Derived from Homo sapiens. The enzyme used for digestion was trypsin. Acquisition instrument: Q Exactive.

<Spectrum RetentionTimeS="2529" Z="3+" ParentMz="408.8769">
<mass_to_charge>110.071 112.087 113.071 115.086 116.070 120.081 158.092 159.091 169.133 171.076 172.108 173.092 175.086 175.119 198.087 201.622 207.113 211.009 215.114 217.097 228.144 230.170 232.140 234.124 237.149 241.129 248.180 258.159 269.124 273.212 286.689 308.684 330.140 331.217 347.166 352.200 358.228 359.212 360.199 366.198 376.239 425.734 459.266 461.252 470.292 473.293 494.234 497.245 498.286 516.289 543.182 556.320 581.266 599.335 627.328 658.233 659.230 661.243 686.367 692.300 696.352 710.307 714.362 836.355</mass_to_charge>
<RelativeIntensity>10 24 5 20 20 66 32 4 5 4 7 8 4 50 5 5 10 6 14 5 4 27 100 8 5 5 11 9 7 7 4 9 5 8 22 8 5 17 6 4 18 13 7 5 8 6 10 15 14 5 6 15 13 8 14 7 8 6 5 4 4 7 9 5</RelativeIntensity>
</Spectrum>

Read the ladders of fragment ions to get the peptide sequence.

Precursor at m/z 408.8769 and 3+, hence neutral mass 1223.609 Da.

The y-ion series, read from the C-terminus, with a start of 19.018 (water plus a proton):
y1 175.119: +156.101 = R
y2 232.140: +57.021 = G
y3 347.166: +115.026 = D
y4 494.234: +147.068 = F
y5 581.266: +87.032 = S
y6 710.307: +129.041 = E
Remainder from the last y ion to MH+: 514.31 = a gap that may be E + R, or V + W, after taking off the terminal +229.16 (this step gives no order)

So far the sequence reads [514.31]ESFDGR, with masses in place of the unread parts.

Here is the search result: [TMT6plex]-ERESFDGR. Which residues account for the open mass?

514.31 Da is [TMT6plex]-ER, whose residues add up to 514.307.
The peptide's calculated mass is 1223.610 Da.

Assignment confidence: confident, 99%
Peaks accounted for: 112.087: R-17 immonium, 120.081: F immonium, 158.092: y1-17, 175.119: y1, 215.114: y2-17, 230.170: tag ion, 232.140: y2, 258.159: b2^2, 330.140: y3-17, 331.217: a1, 347.166: y3, 359.212: b1, 366.198: b4^2, 494.234: y4, 497.245: b6^2, 498.286: b2-17, 581.266: y5, 627.328: b3-17, 692.300: y6-18, 710.307: y6, 714.362: b4-17